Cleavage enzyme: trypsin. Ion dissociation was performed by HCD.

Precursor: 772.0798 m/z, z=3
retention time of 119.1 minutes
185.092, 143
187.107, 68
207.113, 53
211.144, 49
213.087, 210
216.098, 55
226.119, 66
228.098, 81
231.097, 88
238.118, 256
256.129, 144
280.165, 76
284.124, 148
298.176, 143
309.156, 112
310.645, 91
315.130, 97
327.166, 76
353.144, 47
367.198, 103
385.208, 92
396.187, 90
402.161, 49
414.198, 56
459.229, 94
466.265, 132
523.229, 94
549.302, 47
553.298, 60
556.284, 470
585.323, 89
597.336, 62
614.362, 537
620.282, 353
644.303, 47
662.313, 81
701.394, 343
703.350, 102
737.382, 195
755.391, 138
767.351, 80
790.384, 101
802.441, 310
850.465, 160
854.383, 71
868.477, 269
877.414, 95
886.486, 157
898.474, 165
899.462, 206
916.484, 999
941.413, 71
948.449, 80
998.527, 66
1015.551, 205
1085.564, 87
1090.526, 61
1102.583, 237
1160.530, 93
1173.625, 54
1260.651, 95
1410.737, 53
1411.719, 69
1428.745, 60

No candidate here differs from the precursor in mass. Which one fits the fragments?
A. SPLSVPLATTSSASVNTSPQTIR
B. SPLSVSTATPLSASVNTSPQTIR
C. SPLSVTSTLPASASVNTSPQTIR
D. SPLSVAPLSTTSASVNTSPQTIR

Choice C, SPLSVTSTLPASASVNTSPQTIR. Per candidate, the matched b and y ions number 11 for A, 11 for B, 14 for C and 11 for D.

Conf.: firm, 99%
Peaks accounted for: 185.092 = b(2)+, 187.107 = internal SV, 211.144 = internal PL, 216.098 = internal NT, 226.119 = internal PQ, 238.118 = internal PAS-H2O, 256.129 = internal PAS, 280.165 = b(3)-H2O+, 298.176 = b(3)+, 309.156 = internal PQT-H2O, 327.166 = internal PQT, 367.198 = b(4)-H2O+, 385.208 = b(4)+, 414.198 = internal TSPQ, 466.265 = b(5)-H2O+, 585.323 = b(6)+, 597.336 = y(5)-NH3+, 614.362 = y(5)+, 701.394 = y(6)+, 755.391 = b(8)-H2O+, 802.441 = y(7)+, 868.477 = b(9)-H2O+, 886.486 = b(9)+, 898.474 = y(8)-H2O+, 899.462 = y(8)-NH3+, 916.484 = y(8)+, 998.527 = y(9)-NH3+, 1015.551 = y(9)+, 1085.564 = y(10)-NH3+, 1102.583 = y(10)+, 1173.625 = y(11)+, 1260.651 = y(12)+, 1410.737 = y(14)-H2O+, 1411.719 = y(14)-NH3+, 1428.745 = y(14)+
Further peaks fit a co-eluting peptide: FSGEQLIQGEPDASSFPSGGM(+15.99)R (3+), giving 523.229 = y(5)+, 620.282 = y(6)+, 662.313 = b(6)+, 767.351 = y(7)+, 854.383 = y(8)+, 941.413 = y(9)+